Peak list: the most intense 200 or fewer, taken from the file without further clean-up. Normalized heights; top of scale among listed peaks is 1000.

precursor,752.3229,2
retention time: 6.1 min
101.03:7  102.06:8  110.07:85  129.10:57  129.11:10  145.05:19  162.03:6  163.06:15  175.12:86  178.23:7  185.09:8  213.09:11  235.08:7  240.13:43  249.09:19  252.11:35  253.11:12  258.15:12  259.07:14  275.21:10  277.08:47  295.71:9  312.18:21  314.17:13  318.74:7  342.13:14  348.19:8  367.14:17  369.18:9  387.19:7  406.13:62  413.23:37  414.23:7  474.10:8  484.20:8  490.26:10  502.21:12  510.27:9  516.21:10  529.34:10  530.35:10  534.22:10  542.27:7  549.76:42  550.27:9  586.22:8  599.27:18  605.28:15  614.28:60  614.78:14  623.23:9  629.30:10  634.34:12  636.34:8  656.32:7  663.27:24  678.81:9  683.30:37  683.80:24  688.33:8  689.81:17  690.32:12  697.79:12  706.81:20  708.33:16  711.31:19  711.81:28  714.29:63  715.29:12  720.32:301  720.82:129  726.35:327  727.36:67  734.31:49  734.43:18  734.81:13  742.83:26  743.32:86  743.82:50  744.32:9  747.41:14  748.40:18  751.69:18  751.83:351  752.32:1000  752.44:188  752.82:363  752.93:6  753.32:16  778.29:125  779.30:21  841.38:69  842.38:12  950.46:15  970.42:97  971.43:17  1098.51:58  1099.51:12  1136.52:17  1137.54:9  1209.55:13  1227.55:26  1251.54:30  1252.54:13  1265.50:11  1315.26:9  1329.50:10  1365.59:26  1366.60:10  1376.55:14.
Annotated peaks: 175.12 -> y1, 312.18 -> y2, 413.23 -> y3, 542.27 -> y4, 629.30 -> y5, 726.35 -> y6, 841.38 -> y7, 970.42 -> y8, 1098.51 -> y9, 549.76 -> y9++, 1227.55 -> y10, 614.28 -> y10++, 678.81 -> y11++, 277.08 -> b2, 406.13 -> b3, 534.22 -> b4, 663.27 -> b5, 778.29 -> b6, 1209.55 -> y10-H2O, 605.28 -> y10-H2O++, 213.09 -> b2-CH4SO, 259.07 -> b2-H2O, 342.13 -> b3-CH4SO, 516.21 -> b4-H2O, 599.27 -> b5-CH4SO, 714.29 -> b6-CH4SO, 249.09 -> a2, 720.32 -> precursor-CH4SO++, 743.32 -> precursor-H2O++, 752.32 -> precursor++, 240.13 -> int. EK-H2O, 258.15 -> int. EK, 502.21 -> int. EKED, 102.06 -> immonium E, 110.07 -> immonium H, 414.23 -> y3 isotope, 614.78 -> y10++ isotope, 720.82 -> precursor-CH4SO++ isotope, 727.36 -> y6 isotope, 743.82 -> precursor-H2O++ isotope, 744.32 -> precursor-H2O++ 2nd isotope, 752.82 -> precursor++ isotope, 753.32 -> precursor++ 2nd isotope, 779.30 -> b6 isotope, 842.38 -> y7 isotope, 971.43 -> y8 isotope, 1099.51 -> y9 isotope
Likeliest peptide: M(+15.99)EEKEDPSETHR (prob. 99%)
Calculated monoisotopic mass: 1502.6307 Da
Matched intensity: 71%
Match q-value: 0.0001
Neutral mass: 1502.631 Da
Order taken from the database: none

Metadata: The origin of the sample is Marchantia polymorpha. The study compares Marchantia polymorpha knock-down mutants of the FERONIA homolog (Mpfer-1) and the MARIS homolog (Mpmri-1) with wild-type Tak-1 and Tak-2 by transcriptomics and proteomics. It asks how these cell wall integrity components regulate defense and abscisic acid responses. Proteolysis: trypsin. Mass spectrometer: Q Exactive Plus. Fragmentation method: HCD.